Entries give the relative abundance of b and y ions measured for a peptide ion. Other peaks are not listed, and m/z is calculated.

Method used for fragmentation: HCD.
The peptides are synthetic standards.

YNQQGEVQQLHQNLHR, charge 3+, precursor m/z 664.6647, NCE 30
```text
175.119 15.00 y1
278.114 23.00 b2
312.178 9.00 y2
402.715 8.00 y6++
406.172 12.00 b3
425.262 3.00 y3
459.257 6.00 y7++
523.286 7.00 y8++
534.231 2.00 b4
539.305 8.00 y4
587.315 13.00 y9++
636.850 28.00 y10++
667.363 18.01 y5
701.371 8.00 y11++
729.882 100.00 y12++
793.911 22.00 y13++
804.422 28.00 y6
840.908 10.00 b14++
857.940 17.00 y14++
914.962 8.00 y15++
917.506 11.00 y7
1045.565 10.00 y8
1173.624 3.00 y9
```

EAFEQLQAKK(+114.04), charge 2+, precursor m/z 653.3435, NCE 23
```text
201.087 38.99 b2
261.156 83.98 y1
348.155 34.01 b3
389.251 64.99 y2
460.288 70.02 y3
479.769 17.00 y7++
553.304 100.00 y8++
588.346 83.98 y4
588.822 22.00 y9++
605.257 31.01 b5
701.430 81.98 y5
718.341 50.98 b6
829.489 93.99 y6
846.399 29.00 b7
917.436 24.00 b8
958.532 60.99 y7
1045.531 34.01 b9
1105.600 16.00 y8
```

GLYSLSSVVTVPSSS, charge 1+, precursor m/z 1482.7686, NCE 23
```text
377.167 16.66 y4
534.292 4.17 b5
621.324 8.33 b6
676.351 16.66 y7
708.356 8.33 b7
775.420 8.33 y8
807.425 50.00 b8
906.493 91.65 b9
1007.541 50.00 b10
1106.609 100.00 b11
```